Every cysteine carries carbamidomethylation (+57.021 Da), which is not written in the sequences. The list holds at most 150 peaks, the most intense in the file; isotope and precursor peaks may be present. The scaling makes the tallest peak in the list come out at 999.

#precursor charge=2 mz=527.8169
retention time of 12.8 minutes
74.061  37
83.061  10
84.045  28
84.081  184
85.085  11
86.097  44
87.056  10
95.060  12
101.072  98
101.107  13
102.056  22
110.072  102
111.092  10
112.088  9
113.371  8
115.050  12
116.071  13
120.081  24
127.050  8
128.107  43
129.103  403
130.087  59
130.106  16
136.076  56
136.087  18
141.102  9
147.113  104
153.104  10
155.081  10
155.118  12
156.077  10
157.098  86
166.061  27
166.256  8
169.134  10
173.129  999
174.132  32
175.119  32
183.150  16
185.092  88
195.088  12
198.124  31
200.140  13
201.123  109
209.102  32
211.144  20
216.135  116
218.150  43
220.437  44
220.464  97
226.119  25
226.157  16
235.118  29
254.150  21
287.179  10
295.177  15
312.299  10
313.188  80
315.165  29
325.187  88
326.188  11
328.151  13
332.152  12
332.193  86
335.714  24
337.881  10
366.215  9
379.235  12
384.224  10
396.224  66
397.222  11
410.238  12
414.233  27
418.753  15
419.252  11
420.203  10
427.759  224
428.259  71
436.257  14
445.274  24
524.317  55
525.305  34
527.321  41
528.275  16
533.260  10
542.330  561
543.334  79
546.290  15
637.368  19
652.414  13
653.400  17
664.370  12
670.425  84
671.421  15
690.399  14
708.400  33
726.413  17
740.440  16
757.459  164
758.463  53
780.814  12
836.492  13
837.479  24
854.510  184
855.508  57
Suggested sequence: LSQALPNIAK
Assignment confidence: 95%
Modified residues: none | Precursor mass error: +0.9 ppm | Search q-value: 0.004 | From protein: Uncharacterized protein (PF3D7_0928600, Q8I2M3) | Protein positions: 102-111 | Protein's organism: Plasmodium falciparum
Fragment annotation:
173.129 a2
542.330 y5
129.103 y1-H2O
427.759 y8^2+
854.510 y8
84.081 immonium K-NH3
201.123 b2
147.113 y1
101.072 immonium Q
325.187 LPN internal
313.188 QAL internal
543.334 y5 M+1
428.259 y8^2+ M+1
396.224 ALPN internal
130.087 y1-NH3
855.508 y8 M+1
86.097 immonium L/I
218.150 y2
525.305 y5-NH3
174.132 a2 M+1
84.045 immonium Q-NH3
445.274 y4
837.479 b8
211.144 LP internal
183.150 LP-CO internal
130.106 y1-H2O M+1
200.140 y2-H2O
101.107 immonium K
410.238 QALP internal
85.085 immonium K-NH3 M+1
326.188 LPN internal M+1
87.056 immonium N

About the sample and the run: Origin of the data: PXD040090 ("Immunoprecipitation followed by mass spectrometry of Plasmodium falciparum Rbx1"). In terms of species, the sample is from Plasmodium falciparum 3D7. The sample: genotype: episomal PfRbx1-myc expression; treatment: Myc-Trap immunoprecipitation; extract: anti-Myc immunoprecipitate eluate. Proteins were cut into peptides with trypsin. Spectra from Q Exactive HF, fragmentation method HCD.